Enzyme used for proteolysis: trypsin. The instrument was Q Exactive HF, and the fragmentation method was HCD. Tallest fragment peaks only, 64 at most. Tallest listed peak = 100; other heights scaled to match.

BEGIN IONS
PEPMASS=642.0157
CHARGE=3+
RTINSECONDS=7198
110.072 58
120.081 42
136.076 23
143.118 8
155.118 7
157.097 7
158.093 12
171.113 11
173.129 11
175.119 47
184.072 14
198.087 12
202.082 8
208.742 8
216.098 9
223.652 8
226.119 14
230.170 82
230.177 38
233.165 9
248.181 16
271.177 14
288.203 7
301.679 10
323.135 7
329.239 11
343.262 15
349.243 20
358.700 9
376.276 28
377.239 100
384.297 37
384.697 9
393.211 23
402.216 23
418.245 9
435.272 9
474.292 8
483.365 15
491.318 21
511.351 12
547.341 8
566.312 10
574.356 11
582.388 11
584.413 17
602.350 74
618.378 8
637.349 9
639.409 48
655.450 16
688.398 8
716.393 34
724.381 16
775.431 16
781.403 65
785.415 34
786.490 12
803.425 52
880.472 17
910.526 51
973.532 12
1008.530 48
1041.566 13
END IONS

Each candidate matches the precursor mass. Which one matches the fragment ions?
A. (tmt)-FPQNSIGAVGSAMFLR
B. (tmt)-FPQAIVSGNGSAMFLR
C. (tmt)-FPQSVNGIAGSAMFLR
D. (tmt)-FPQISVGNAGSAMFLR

Best fit: A

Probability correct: 0.99
Peak assignments: imm. F at 120.081, IG-28 internal at 143.118, VG internal at 157.097, y1-17 at 158.093, IG internal at 171.113, y1 at 175.119, NS-18 internal at 184.072, GSA-18 internal at 198.087, NS internal at 202.082, GSA internal at 216.098, PQ internal at 226.119, tag ion at 230.170, y2-17 at 271.177, y2 at 288.203, a1 at 349.243, b1 at 377.239, y3-17 at 418.245, y3 at 435.272, b2 at 474.292, y4 at 566.312, a3 at 574.356, b3 at 602.350, y5 at 637.349, a4 at 688.398, b4 at 716.393, y6 at 724.381, a5 at 775.431, y7 at 781.403, b5-18 at 785.415, b5 at 803.425, y8 at 880.472, b7 at 973.532, y10 at 1008.530